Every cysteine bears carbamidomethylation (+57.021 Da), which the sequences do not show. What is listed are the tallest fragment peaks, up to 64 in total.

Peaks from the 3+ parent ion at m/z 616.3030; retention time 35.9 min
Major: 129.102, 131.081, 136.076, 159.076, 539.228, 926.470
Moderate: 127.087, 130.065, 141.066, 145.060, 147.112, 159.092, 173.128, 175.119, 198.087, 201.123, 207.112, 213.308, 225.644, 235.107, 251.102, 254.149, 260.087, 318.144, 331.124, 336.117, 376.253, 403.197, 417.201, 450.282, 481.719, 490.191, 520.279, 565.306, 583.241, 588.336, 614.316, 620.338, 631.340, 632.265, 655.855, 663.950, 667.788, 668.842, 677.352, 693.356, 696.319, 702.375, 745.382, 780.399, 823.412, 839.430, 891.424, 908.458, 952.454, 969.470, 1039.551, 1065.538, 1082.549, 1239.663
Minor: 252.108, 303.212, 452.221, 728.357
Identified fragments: no ion series assigned
Rank 1: none found
Neutral mass: 1845.887 Da

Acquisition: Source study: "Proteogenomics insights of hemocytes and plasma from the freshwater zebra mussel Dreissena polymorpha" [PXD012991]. The sample analysed here came from Dreissena polymorpha. The digestion used trypsin. The instrument was Q Exactive.